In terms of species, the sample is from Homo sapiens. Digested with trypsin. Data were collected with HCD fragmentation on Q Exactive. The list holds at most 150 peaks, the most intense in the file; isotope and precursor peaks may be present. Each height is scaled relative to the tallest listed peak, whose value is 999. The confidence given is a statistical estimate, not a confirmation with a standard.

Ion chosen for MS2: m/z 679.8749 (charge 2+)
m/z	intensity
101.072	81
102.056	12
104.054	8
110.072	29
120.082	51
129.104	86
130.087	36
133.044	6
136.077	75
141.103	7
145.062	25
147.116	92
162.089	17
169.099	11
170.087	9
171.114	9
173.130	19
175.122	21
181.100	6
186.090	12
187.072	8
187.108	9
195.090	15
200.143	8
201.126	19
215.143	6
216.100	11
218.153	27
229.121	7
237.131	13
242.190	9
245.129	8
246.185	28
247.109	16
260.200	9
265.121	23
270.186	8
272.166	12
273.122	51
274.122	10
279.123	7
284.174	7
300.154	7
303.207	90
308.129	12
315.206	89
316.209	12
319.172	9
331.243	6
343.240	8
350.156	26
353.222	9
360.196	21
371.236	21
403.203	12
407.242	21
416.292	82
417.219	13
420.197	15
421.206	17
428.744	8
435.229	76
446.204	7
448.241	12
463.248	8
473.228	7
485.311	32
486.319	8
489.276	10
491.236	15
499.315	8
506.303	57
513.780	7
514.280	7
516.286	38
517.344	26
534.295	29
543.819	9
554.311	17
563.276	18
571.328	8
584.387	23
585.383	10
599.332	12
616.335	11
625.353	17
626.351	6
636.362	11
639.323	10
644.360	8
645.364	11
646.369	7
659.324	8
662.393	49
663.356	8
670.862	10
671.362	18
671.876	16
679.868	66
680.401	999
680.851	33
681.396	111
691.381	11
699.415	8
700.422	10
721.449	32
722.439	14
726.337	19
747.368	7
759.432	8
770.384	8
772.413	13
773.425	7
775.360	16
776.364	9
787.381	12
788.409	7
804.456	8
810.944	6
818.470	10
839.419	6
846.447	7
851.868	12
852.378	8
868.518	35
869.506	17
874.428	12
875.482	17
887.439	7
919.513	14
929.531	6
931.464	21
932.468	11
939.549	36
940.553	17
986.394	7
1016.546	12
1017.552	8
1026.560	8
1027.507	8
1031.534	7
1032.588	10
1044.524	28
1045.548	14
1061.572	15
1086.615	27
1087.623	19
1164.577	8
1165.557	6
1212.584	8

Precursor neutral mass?
Result 1357.735 Da; calc: (m/z − 1.00728) × 2.

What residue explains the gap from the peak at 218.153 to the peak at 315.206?
The two peaks differ by 97.053; this matches proline (P), residue mass 97.053.

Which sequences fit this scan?
SGQFAFHVGLPAK, 0.99

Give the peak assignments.
m/z 101.072: Imm-Q
m/z 110.072: Imm-H
m/z 120.082: Imm-F
m/z 129.104: y1-H2O
m/z 130.087: y1-NH3
m/z 145.062: b2
m/z 147.116: y1
m/z 200.143: y2-H2O
m/z 201.126: y2-NH3
m/z 218.153: y2
m/z 245.129: a3
m/z 270.186: int VGL
m/z 273.122: b3
m/z 274.122: b3 M+1
m/z 315.206: y3
m/z 316.209: y3 M+1
m/z 407.242: int HVGL
m/z 420.197: b4
m/z 473.228: b5-H2O
m/z 485.311: y5
m/z 486.319: y5 M+1
m/z 491.236: b5
m/z 543.819: y10^2+
m/z 584.387: y6
m/z 599.332: y11-NH3^2+
m/z 636.362: y12^2+
m/z 670.862: prec-H2O^2+
m/z 671.362: prec-NH3^2+
m/z 679.868: prec^2+
m/z 721.449: y7
m/z 747.368: a7
m/z 775.360: b7
m/z 776.364: b7 M+1
m/z 868.518: y8
m/z 874.428: b8
m/z 931.464: b9
m/z 932.468: b9 M+1
m/z 939.549: y9
m/z 940.553: y9 M+1
m/z 1016.546: a10
m/z 1017.552: a10 M+1
m/z 1027.507: b10-NH3
m/z 1044.524: b10
m/z 1086.615: y10
m/z 1087.623: y10 M+1

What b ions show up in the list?
b2, b3, b4, b5, b7, b8, b9 and b10.